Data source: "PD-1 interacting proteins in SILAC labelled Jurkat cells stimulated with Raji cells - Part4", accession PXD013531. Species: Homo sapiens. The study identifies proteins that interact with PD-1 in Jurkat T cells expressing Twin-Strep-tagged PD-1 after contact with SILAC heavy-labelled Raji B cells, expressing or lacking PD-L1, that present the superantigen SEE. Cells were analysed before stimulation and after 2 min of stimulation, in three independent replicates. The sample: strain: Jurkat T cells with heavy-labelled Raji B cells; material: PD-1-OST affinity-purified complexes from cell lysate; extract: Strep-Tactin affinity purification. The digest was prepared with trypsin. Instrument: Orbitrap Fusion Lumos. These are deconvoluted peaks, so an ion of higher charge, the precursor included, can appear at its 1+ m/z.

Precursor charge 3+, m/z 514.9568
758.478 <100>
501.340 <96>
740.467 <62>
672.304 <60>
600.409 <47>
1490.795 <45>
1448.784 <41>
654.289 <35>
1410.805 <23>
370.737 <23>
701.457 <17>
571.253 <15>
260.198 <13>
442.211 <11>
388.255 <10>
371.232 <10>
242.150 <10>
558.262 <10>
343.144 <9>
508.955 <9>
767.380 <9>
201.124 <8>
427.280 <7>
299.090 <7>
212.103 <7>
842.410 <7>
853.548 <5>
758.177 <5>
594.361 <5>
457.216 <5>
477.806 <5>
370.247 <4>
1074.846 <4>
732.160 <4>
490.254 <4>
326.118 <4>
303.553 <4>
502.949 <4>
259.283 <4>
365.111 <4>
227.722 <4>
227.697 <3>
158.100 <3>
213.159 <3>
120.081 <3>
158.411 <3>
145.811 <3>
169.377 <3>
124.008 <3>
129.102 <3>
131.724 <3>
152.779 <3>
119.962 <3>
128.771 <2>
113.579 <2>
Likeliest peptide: NPMVETLGTVLQLK - high, 99%
Monoisotopic mass: 1541.8487 Da
Backbone bonds with an ion: 11 of 13
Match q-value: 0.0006
Protein: Tyrosine-protein phosphatase non-receptor type 11 (PTPN11, Q06124)
Protein positions: 200-213
Protein's organism: Homo sapiens
Observed mass: 1541.849 Da
Peaks accounted for: 260.198 is y2 +LK, 388.255 is y3 +Q, 501.340 is y4 +L, 600.409 is y5 +V, 701.457 is y6 +T, 758.478 is y7 +G, 212.103 is b2 +NP, 343.144 is b3 +M, 442.211 is b4 +V, 571.253 is b5 +E, 672.304 is b6 +T, 842.410 is b8 +LG, 129.102 is y1-H2O, 370.247 is y3-H2O, 371.232 is y3-NH3, 740.467 is y7-H2O, 370.737 is y7-H2O++, 853.548 is y8-H2O, 427.280 is y8-H2O++, 477.806 is y9-H2O++, 1410.805 is y13-H2O, 326.118 is b3-NH3, 654.289 is b6-H2O, 767.380 is b7-H2O, 508.955 is precursor-H2O+++, 201.124 is int. TV, 213.159 is int. VL, 242.150 is int. LQ, 558.262 is int. PMVET